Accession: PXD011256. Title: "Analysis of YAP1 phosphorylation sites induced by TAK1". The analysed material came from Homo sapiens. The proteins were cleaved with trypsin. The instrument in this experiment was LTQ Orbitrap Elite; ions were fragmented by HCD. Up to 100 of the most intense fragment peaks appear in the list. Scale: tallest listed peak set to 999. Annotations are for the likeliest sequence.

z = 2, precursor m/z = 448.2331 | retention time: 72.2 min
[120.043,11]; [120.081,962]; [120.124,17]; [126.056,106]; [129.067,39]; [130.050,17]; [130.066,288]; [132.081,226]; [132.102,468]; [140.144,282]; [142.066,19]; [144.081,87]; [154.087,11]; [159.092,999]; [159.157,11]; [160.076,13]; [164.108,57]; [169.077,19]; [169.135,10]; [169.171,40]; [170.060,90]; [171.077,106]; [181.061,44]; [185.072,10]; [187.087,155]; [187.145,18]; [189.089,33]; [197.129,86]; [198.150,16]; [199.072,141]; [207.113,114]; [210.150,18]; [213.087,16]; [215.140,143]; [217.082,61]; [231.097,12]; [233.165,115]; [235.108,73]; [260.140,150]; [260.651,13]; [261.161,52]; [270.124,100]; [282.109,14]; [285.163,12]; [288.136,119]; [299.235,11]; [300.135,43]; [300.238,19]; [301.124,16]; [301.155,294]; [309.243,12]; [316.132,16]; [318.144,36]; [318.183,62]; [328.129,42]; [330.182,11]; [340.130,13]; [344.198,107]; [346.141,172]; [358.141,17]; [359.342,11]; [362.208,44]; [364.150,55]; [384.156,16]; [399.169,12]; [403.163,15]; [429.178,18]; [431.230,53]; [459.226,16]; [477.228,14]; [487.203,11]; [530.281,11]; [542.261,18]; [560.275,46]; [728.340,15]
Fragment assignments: y1 = 132.102; y2 = 318.183; b2 = 217.082; b3 = 364.150; b4 = 477.228; b2-H2O = 199.072; b3-H2O = 346.141; b4-H2O = 459.226; b5-H2O = 560.275; a2 = 189.089; int LT-CO = 187.145; int LT-H2O = 197.129; int SF-CO = 207.113; int LT = 215.140; int FL-CO = 233.165; int SF = 235.108; int TW-CO = 260.140; int FL = 261.161; int TW-H2O = 270.124; int TW = 288.136; int FLT-H2O = 344.198; int FLT = 362.208; immonium F = 120.081; immonium W = 159.092
Peptide: ESFLTWL
Certainty: good, 95%
Next best: -
PTMs: none; Molecular formula: C44H62N8O12; Monoisotopic mass: 894.4487 Da; Error: +3.3 ppm; Explained intensity: 63%; Bonds covered: 5 of 6; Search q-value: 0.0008; Protein match: Transcriptional coactivator YAP1 (YAP1, P46937); Taxon: Homo sapiens; Measured neutral mass: 894.452 Da